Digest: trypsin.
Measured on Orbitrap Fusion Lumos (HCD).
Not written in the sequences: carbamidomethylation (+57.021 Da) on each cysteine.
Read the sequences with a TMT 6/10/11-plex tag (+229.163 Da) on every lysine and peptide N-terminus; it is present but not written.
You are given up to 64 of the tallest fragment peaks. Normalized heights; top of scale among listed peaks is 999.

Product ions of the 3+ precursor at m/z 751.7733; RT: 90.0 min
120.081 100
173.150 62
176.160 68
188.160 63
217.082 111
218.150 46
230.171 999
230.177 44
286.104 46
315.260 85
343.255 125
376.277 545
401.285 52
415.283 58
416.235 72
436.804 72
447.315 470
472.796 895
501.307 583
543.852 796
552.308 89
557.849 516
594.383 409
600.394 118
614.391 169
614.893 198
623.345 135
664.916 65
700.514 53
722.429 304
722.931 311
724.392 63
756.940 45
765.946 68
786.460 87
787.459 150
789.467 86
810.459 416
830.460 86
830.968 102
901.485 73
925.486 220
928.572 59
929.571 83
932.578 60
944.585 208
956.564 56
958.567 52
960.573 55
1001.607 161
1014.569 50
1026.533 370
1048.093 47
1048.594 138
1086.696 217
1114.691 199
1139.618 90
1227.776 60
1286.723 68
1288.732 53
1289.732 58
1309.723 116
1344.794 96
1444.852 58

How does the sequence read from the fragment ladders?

With a charge of 3+, the precursor at m/z 751.7733 amounts to 2252.298 Da as a neutral molecule.

We read the y series from the C-terminus, starting from water plus a proton (19.018):
y1 376.277: +357.259 = K(+229.16)
y2 447.315: +71.038 = A
y3 594.383: +147.068 = F
y5 810.459: +216.076 = possibly D + T, or E + S
y6 925.486: +115.027 = D
y7 1026.533: +101.047 = T
y8 1139.618: +113.085 = L/I
y10 1309.723: +170.105 = possibly A + V, or G + L/I
The last y ion falls 943.58 short of MH+, which corresponds to a stretch of undetermined residues

For the b series, read from the N-terminus and start from a proton (1.007):
b1 343.255: +342.248 = L/I with the terminal +229.16
b2 700.514: +357.259 = K(+229.16)
b4 944.585: +244.071 = possibly D + E, or M(+15.99) + P
b5 1001.607: +57.022 = G
b6 1114.691: +113.084 = L/I
b7 1227.776: +113.085 = L/I

Partial sequence: LK{244.071}GLLTD{216.076}FAK. L stands for leucine or isoleucine, which have the same mass.

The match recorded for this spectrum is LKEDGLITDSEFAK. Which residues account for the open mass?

ED weighs 244.070, for the gap of 244.071.
SE weighs 216.075, for the gap of 216.076.
Its calculated mass is 2252.287 Da, and the precursor gives 2252.298.

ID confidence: 99%
Fragment matches:
120.081	imm(F)
217.082	internal TD
230.171	cleaved tag
315.260	a1
343.255	b1
376.277	y1
415.283	b3^2+
447.315	y2
472.796	b4^2+
501.307	b5^2+
557.849	b6^2+
594.383	y3
614.391	b7^2+
614.893	b7^2+ 13C
664.916	b8^2+
700.514	b2
722.429	b9^2+
722.931	b9^2+ 13C
756.940	b10-H2O^2+
765.946	b10^2+
810.459	y5
830.460	b11^2+
830.968	b11^2+ 13C
925.486	y6
944.585	b4
1001.607	b5
1026.533	y7
1086.696	a6
1114.691	b6
1139.618	y8
1227.776	b7
1309.723	y10